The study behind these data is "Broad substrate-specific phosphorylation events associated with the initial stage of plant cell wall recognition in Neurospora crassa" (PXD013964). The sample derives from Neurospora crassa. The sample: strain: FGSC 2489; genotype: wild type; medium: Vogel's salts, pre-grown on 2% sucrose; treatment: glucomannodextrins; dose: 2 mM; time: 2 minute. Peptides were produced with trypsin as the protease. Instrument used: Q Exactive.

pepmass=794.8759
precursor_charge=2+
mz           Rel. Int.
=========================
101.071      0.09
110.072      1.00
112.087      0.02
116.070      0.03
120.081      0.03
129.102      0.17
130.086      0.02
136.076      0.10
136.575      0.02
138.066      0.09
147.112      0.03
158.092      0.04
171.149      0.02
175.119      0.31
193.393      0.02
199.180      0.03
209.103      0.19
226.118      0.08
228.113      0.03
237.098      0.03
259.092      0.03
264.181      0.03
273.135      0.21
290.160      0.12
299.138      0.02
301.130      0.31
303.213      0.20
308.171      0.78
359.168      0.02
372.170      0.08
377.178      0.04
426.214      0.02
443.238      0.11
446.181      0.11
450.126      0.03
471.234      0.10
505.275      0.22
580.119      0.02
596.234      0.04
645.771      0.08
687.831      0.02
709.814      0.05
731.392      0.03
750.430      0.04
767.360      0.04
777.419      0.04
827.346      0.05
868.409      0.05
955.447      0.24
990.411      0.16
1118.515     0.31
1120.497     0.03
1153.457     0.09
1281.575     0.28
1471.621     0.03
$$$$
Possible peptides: {"VAHYYSTFDSDRK": "very strong, 99%"}
Modifications: none
Formula: C71H101N19O23
Theoretical neutral mass: 1587.7318 Da
Mass error: +3.4 ppm
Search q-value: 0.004
From protein: Nuclear transport factor 2 (ntf2, P87102)
Taxon: Neurospora crassa
Peptide ends: one end was not made by the enzyme
Stretches of unproven order: V1-A2, F8-D9, S10-D11
Annotation: 147.112 -> y1 | 303.213 -> y2 | 505.275 -> y4 | 767.360 -> y6 | 868.409 -> y7 | 955.447 -> y8 | 1118.515 -> y9 | 1281.575 -> y10 | 709.814 -> y11^2 | 308.171 -> b3 | 471.234 -> b4 | 129.102 -> y1-18 | 130.086 -> y1-17 | 290.160 -> b3-18 | 443.238 -> a4 | 209.103 -> int. AH | 273.135 -> int. HY-28 | 301.130 -> int. HY | 359.168 -> int. SDR | 110.072 -> immonium H | 112.087 -> immonium R-17 | 120.081 -> immonium F | 136.076 -> immonium Y